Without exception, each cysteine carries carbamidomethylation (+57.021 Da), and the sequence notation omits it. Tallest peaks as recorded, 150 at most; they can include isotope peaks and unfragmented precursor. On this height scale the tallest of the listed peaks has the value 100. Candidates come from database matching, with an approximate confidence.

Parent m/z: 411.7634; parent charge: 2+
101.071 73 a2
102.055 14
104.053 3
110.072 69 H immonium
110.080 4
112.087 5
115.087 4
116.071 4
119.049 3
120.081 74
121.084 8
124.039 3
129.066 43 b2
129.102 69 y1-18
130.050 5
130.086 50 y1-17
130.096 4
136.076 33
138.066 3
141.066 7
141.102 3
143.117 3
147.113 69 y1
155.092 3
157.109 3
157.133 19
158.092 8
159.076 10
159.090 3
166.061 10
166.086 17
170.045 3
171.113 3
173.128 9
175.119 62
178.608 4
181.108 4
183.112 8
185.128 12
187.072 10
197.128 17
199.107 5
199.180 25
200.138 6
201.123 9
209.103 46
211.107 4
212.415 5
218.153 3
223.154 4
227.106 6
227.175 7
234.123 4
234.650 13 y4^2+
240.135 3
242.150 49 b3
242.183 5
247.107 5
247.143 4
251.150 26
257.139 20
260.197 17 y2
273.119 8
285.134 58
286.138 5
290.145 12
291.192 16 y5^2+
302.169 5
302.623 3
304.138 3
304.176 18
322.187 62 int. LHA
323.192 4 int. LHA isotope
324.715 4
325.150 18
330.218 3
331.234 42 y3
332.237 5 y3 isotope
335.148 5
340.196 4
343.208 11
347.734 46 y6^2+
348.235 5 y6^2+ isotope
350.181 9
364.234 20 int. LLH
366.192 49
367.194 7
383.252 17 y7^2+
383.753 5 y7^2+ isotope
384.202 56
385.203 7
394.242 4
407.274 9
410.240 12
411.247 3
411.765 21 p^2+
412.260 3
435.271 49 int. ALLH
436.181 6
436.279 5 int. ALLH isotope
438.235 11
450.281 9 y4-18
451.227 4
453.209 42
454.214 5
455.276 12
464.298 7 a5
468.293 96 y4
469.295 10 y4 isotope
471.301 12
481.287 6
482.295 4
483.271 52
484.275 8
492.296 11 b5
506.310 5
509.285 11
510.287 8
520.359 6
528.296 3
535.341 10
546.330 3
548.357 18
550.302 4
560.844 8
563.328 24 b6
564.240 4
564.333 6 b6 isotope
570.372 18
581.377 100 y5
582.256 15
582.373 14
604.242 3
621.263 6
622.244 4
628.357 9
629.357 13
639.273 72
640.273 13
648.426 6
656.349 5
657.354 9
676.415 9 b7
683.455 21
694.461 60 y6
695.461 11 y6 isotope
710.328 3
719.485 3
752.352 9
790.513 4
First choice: GALLHALK [99%]
PTMs: none
Chemical formula: C38H67N11O9
Monoisotopic mass: 821.5123 Da
Mass error: -0.1 ppm
Matched intensity: 44%
Bond coverage: 7 of 7
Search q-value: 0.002
Protein match: Protein 4.2 (Epb42, P49222)

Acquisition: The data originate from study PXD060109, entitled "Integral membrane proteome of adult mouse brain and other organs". The sample analysed here came from Mus musculus. Sample conditions: genotype: wild type; material: spleen; extract: integral membrane fraction (carbonate-extracted); time: adult. The peptides come from proteins digested with trypsin.